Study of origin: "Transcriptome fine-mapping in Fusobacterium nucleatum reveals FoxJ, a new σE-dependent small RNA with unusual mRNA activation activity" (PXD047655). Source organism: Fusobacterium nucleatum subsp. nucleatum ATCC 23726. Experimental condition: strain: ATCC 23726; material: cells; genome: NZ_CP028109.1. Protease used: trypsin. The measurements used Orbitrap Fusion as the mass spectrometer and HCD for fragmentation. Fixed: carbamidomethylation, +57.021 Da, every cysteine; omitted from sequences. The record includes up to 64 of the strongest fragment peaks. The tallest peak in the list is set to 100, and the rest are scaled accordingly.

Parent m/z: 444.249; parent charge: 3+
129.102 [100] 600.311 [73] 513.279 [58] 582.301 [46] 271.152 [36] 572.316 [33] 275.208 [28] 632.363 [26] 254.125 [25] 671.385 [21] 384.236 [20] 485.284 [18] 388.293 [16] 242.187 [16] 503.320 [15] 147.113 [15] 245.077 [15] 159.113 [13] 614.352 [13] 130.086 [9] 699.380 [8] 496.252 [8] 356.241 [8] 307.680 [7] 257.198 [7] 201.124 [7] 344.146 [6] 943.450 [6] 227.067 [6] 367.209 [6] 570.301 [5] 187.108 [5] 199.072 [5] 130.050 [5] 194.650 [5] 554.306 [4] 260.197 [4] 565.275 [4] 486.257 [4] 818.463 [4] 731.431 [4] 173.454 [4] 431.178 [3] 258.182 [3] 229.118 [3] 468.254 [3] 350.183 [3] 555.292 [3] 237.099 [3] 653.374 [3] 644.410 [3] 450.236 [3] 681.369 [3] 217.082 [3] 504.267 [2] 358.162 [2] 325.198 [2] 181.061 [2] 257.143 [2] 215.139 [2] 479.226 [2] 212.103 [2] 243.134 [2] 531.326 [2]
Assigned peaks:
147.113	y1
275.208	y2
388.293	y3
194.650	y3^2
503.320	y4
632.363	y5
731.431	y6
818.463	y7
271.152	b2
384.236	b3
513.279	b4
257.143	b4^2
600.311	b5
699.380	b6
943.450	b8
129.102	y1-H2O
130.086	y1-NH3
257.198	y2-H2O
258.182	y2-NH3
614.352	y5-H2O
307.680	y5-H2O^2
254.125	b2-NH3
367.209	b3-NH3
496.252	b4-NH3
582.301	b5-H2O
681.369	b6-H2O
356.241	a3
485.284	a4
572.316	a5
671.385	a6
159.113	int(SV-CO)
187.108	int(SV)
199.072	int(ES-H2O)
201.124	int(VE-CO)
215.139	int(LE-CO)
217.082	int(ES)
227.067	int(ED-H2O)
229.118	int(VE)
242.187	int(LK)
243.134	int(LE)
245.077	int(ED)
344.146	int(VED)
358.162	int(EDL)
431.178	int(SVED)
486.257	int(EDLK)
Plausible peptides:
#1 NRLESVEDLKK, probability 99%
Molecular formula: C56H99N17O20 | Explained intensity: 92% | Bonds covered: 9 of 10 | Source protein: L-lysine 2,3-aminomutase (kamA, Q8RHX4) | Residues: 28-38 | Protein's organism: Fusobacterium nucleatum